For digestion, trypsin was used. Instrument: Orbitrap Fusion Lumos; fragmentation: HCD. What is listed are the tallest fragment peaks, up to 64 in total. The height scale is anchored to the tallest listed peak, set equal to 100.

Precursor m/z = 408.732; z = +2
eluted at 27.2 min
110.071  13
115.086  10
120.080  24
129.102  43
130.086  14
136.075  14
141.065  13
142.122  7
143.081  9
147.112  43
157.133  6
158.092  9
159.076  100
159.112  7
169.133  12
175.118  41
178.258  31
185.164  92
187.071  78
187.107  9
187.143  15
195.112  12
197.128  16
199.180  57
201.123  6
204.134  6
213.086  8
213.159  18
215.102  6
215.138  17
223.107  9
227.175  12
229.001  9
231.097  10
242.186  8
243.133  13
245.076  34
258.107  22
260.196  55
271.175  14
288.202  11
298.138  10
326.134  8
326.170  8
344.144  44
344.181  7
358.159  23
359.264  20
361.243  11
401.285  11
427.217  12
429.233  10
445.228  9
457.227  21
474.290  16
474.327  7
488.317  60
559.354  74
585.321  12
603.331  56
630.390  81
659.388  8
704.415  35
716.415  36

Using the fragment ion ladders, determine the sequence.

The precursor, m/z 408.732 with charge state 2+, has neutral mass 815.449 Da.

y ladder, read from the C-terminal end, beginning with water plus a proton (19.018):
y1 175.118: +156.100 = R
y2 288.202: +113.084 = L/I
y3 401.285: +113.083 = L/I
y4 488.317: +87.032 = S
y5 559.354: +71.037 = A
y6 630.390: +71.036 = A
End of the y ladder to MH+: 186.07 = a gap (could be W, or A + D, or E + G, in either order)

b series, read from the N-terminus, beginning at a proton (1.007):
b(n) 187.071: +186.064 = a gap (could be W, or A + D, or E + G, in either order)
b(n) 258.107: +71.036 = A

Result: [186.064 Da]AASLLR, incomplete where a mass is shown. L = Leu or Ile.

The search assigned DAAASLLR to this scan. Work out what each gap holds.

186.064 Da is DA, whose residues add up to 186.064.
The whole peptide comes to 815.450 Da, against 815.449 measured.

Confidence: secure, 99%
Peak annotations: {"y1": 175.118, "y2": 288.202, "y3": 401.285, "y4": 488.317, "y5": 559.354, "y6": 630.390, "b2": 187.071, "b3": 258.107, "y1-NH3": 158.092, "y2-NH3": 271.175, "a2": 159.076}